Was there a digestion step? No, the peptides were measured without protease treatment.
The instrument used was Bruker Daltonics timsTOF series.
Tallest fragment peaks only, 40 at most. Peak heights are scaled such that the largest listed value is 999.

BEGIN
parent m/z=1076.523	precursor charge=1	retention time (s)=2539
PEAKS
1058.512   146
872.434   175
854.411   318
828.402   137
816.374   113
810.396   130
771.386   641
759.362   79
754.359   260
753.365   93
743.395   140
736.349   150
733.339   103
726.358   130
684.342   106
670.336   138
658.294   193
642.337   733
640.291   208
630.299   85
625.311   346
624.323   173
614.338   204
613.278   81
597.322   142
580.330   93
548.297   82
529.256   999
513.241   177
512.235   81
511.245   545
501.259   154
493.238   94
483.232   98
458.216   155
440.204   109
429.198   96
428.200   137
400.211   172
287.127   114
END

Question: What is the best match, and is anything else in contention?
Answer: EITNALETW, 99%

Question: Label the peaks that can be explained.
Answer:
- int. TNA, 287.127
- int. ITNA, 400.211
- b4-H2O, 440.204
- b4, 458.216
- a5, 501.259
- b5-H2O, 511.245
- b5-NH3, 512.235
- b5, 529.256
- a6, 614.338
- b6-H2O, 624.323
- b6-NH3, 625.311
- b6, 642.337
- y6, 733.339
- a7, 743.395
- b7-H2O, 753.365
- b7-NH3, 754.359
- b7, 771.386
- y7-H2O, 816.374
- b8-H2O, 854.411
- b8, 872.434
- p-H2O, 1058.512

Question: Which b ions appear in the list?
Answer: b4, b5, b6, b7 and b8.

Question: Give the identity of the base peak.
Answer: m/z 529.256 is b5: the first 5 residues (EITNA), charge 1+.